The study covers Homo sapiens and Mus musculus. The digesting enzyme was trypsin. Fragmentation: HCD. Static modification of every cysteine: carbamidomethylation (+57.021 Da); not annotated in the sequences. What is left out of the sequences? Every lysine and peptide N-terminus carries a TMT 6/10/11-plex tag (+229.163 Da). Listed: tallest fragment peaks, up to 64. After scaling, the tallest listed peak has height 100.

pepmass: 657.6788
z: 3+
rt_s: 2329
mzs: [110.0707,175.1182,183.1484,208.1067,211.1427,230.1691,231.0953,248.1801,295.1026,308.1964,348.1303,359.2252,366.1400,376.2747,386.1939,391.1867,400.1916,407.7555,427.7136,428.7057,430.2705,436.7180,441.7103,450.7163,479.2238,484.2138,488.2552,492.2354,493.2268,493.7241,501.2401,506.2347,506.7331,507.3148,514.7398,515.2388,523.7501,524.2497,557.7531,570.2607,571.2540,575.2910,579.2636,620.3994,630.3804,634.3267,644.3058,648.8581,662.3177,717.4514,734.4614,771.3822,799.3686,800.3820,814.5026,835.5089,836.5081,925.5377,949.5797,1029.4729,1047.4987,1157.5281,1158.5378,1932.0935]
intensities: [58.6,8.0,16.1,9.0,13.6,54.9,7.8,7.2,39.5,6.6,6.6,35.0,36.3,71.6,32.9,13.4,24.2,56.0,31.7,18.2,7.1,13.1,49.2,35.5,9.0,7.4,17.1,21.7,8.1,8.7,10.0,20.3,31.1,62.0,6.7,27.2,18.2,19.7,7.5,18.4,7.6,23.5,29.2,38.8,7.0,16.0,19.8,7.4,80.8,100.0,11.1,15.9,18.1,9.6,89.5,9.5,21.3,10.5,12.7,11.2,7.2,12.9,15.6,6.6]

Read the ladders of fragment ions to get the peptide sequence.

With a charge of 3+, the precursor at m/z 657.6788 amounts to 1970.015 Da as a neutral molecule.

y ladder, read from the C-terminal end, beginning with water plus a proton (19.018):
y1 376.2747: +357.2569 = K(+229.16)
y2 507.3148: +131.0401 = M
y3 620.3994: +113.0846 = L/I
y4 717.4514: +97.0520 = P
y5 814.5026: +97.0512 = P
Between the last y ion and the whole peptide (MH+): 1156.52 = an unread stretch

b ladder, read from the N-terminal end, beginning with a proton (1.007):
b2 488.2552: +487.2479 = tentatively E + E, after taking off the terminal +229.16
b3 575.2910: +87.0358 = S
b4 662.3177: +87.0267 = S
b5 799.3686: +137.0509 = H
b7 1029.4729: +230.1043 = a gap that may be E + T, or M + V (this step gives no order)
b8 1157.5281: +128.0552 = Q

That gives [gap 487.2479]SSH[gap 230.1043]QPPLMK; these steps do not settle the rest. Any L could be I.

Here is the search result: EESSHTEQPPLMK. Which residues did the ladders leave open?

(+229.16)-EE accounts for the 487.2479 gap (calc. 487.248).
TE accounts for the 230.1043 gap (calc. 230.090).
Peptide mass: 1970.018 Da (calculated).

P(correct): 99%
Ion assignments: immonium H = 110.0707; int(PL-CO) = 183.1484; int(PL) = 211.1427; tag ion = 230.1691; int(TE) = 231.0953; int(PPL) = 308.1964; y4++ = 359.2252; y1+ = 376.2747; b5-H2O++ = 391.1867; b5++ = 400.1916; y5++ = 407.7555; b6-H2O++ = 441.7103; b6++ = 450.7163; b2+ = 488.2552; b7-H2O++ = 506.2347; y2+ = 507.3148; b7++ = 515.2388; b8-H2O++ = 570.2607; b3+ = 575.2910; b8++ = 579.2636; y3+ = 620.3994; a4+ = 634.3267; b4-H2O+ = 644.3058; b4+ = 662.3177; y4+ = 717.4514; a5+ = 771.3822; b5+ = 799.3686; y5+ = 814.5026; y6-NH3+ = 925.5377; b7+ = 1029.4729; b8+ = 1157.5281; b8+ iso1 = 1158.5378